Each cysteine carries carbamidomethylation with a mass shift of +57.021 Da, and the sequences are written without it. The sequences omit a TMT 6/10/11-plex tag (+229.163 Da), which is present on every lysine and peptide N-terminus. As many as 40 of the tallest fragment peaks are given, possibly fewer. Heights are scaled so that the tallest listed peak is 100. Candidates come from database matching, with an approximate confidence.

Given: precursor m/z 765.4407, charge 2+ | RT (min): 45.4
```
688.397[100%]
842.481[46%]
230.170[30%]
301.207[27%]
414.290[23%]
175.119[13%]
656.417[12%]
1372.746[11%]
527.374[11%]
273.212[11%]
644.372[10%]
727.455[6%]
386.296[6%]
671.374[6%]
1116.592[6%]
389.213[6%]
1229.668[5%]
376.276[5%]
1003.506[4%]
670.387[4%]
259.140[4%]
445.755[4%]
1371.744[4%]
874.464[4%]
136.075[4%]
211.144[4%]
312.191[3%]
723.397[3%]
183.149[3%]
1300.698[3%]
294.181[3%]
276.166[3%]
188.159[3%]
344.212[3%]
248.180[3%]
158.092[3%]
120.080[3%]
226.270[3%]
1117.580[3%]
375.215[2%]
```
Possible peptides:
  AIIEADPLTTTR, very high
Mods: only the fixed ones; Bonds covered: 8 of 11; Source protein: Histone-lysine N-methyltransferase SETMAR (SETMAR, Q53H47); Protein's organism: Homo sapiens; Observed mass: 1528.867 Da; Stretches of unproven order: P7-T10
Annotated peaks: {"158.092": "y1-NH3", "175.119": "y1", "183.149": "internal PL-CO", "211.144": "internal PL", "230.170": "intact tag", "259.140": "y2-NH3", "273.212": "a1", "276.166": "y2", "294.181": "internal PLT-H2O", "301.207": "b1", "312.191": "internal PLT", "386.296": "a2", "414.290": "b2", "527.374": "b3", "656.417": "b4", "670.387": "y6-H2O", "671.374": "y6-NH3", "688.397": "y6", "727.455": "b5", "842.481": "b6", "874.464": "y8", "1003.506": "y9", "1116.592": "y10", "1229.668": "y11"}

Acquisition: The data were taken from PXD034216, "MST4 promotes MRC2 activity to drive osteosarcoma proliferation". The origin of the sample is Homo sapiens. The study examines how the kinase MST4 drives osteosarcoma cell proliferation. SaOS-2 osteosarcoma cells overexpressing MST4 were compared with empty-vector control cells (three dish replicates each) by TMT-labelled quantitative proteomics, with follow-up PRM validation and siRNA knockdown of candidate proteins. Recorded for this sample: strain: SaOS-2; material: osteosarcoma cells; tmt mix: MST4 overexpression and empty vector control, three replicates each. Digestion protease: trypsin. MS/MS on Orbitrap Fusion, fragmentation by HCD.